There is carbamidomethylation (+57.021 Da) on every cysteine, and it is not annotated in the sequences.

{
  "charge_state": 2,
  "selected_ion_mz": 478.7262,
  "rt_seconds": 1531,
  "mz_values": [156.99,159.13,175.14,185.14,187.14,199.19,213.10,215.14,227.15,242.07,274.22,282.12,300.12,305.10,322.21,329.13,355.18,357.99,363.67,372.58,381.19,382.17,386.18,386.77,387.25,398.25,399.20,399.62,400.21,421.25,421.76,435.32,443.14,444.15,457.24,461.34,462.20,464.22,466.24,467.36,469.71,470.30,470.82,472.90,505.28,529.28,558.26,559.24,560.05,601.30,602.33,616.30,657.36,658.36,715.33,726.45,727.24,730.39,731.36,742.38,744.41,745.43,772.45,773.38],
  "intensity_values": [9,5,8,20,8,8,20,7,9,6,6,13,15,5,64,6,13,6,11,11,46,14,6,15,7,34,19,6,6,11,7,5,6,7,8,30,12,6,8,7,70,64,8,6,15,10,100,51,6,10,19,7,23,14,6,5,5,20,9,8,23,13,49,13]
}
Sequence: DPSVCPPGK
Posterior probability: 99%
Formula: C40H65N11O14S
Calculated mass: 955.4433 Da
Mass error: -5.7 ppm
Bond coverage: 5 of 8
From protein: Prolycopene isomerase (crtISO, A0A2D2AH26)
Taxon: Prymnesium parvum
Measured neutral mass: 955.438 Da
Residues the ladder does not order: P6-K9
Fragment ions: [(185.14, "a(2)"), (187.14, "y(2)-NH3"), (213.10, "b(2)"), (282.12, "b(3)-H2O"), (300.12, "b(3)"), (329.13, "y(6)++"), (381.19, "b(4)-H2O or y(4)-NH3"), (398.25, "y(4)"), (421.25, "y(8)++"), (469.71, "parent-H2O++"), (558.26, "y(5)"), (657.36, "y(6)"), (726.45, "y(7)-H2O"), (744.41, "y(7)"), (745.43, "y(7) M+1")]

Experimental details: Source species: Prymnesium parvum. Sample conditions: strain: 12B1; material: lyophilized cell pellet; extract: tryptic peptides (urea/SDS lysate). Enzyme used for proteolysis: trypsin. Acquired on Orbitrap Fusion with CID. MS2 resolution: low (0.5 m/z tolerance).